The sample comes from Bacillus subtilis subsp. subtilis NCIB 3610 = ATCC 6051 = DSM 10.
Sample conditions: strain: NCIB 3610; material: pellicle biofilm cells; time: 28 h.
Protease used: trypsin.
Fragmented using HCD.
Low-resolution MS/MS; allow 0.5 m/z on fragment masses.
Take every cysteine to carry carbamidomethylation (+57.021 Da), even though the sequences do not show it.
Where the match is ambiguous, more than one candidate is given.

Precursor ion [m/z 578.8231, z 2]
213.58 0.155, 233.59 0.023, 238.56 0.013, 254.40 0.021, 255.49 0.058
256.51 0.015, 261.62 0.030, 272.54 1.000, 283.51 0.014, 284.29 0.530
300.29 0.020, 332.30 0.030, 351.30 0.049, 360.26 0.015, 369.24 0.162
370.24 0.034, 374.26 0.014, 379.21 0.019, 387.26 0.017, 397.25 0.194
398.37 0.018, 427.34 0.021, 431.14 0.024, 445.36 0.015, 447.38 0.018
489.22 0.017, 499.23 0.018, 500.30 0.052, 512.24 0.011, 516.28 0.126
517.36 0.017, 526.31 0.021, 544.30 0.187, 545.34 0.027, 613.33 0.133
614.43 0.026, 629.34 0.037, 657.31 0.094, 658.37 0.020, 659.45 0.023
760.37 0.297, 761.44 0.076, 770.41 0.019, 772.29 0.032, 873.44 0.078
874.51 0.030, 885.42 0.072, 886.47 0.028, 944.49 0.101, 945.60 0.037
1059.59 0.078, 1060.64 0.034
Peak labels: 272.54 y2, 500.30 y4, 613.33 y5, 760.37 y6, 873.44 y7, 944.49 y8, 1059.59 y9, 284.29 b3, 397.25 b4, 544.30 b5, 657.31 b6, 770.41 b7, 885.42 b8, 526.31 b5-H2O, 516.28 a5, 629.34 a6, 369.24 a4 or y3-H2O, 398.37 b4 13C, 545.34 b5 13C, 614.43 y5 13C, 658.37 b6 13C, 761.44 y6 13C, 874.51 y7 13C, 886.47 b8 13C, 945.60 y8 13C, 1060.64 y9 13C
Sequences that fit:
* PDALFIIDPR	0.99
PTMs: none
Calculated mass: 1155.6288 Da
Precursor mass error: +2.5 ppm
Matched intensity: 83%
Bond coverage: 8 of 9
Protein match: Small ribosomal subunit protein uS2 (rpsB, P21464)
Position in protein: 158-167
Protein's organism: Bacillus subtilis
Observed mass: 1155.632 Da
Peptide ends: one end was not made by the enzyme
Order taken from the database: P9-R10